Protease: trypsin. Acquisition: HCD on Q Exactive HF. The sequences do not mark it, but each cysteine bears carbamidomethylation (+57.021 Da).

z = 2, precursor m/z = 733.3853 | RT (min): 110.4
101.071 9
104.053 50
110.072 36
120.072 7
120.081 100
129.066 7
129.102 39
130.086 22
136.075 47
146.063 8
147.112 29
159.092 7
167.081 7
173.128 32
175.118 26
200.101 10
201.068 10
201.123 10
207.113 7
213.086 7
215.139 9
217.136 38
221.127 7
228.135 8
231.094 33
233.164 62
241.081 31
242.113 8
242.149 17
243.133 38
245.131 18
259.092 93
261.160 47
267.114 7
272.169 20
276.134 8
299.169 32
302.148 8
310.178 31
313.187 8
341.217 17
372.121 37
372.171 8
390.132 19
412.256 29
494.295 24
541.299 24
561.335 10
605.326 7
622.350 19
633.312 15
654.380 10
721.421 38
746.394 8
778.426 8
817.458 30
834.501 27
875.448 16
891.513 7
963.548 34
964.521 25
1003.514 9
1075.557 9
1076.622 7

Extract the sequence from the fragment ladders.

A precursor at m/z 733.3853 with charge 2+ means a neutral mass of 1464.756 Da.

With water plus a proton (19.018) as the starting point, the y ladder from the C-terminus reads:
y1 147.112: +128.094 = K
y2 310.178: +163.066 = Y
y4 494.295: +184.117 = a gap, perhaps A + L/I
y5 622.350: +128.055 = Q
y6 721.421: +99.071 = V
y7 834.501: +113.080 = L/I
y8 963.548: +129.047 = E
y9 1076.622: +113.074 = L/I
From the final y ion to the whole peptide (MH+): 389.14 = an unread stretch

b series read N-terminus first; origin at a proton (1.007):
b2 259.092: +258.085 = maybe E + E
b3 390.132: +131.040 = M

Sequence with mass gaps: [258.085]MLELVQ[184.117]YK. Read L as L or I.

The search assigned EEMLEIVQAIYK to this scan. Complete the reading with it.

258.085 = EE (calculated 258.085)
184.117 = AI (calculated 184.121)
The whole peptide comes to 1464.753 Da, against 1464.756 measured.

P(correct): 99%
Annotation: 101.071 (immonium Q) | 104.053 (immonium M) | 129.102 (y1-H2O+) | 130.086 (y1-NH3+) | 136.075 (immonium Y) | 147.112 (y1+) | 231.094 (a2+) | 241.081 (b2-H2O+) | 259.092 (b2+) | 299.169 (int(VQA)) | 310.178 (y2+) | 313.187 (int(QAI)) | 341.217 (int(IVQ)) | 372.121 (b3-H2O+) | 390.132 (b3+) | 412.256 (int(IVQA)) | 494.295 (y4+) | 605.326 (y5-NH3+) | 622.350 (y5+) | 721.421 (y6+) | 834.501 (y7+) | 963.548 (y8+) | 1076.622 (y9+)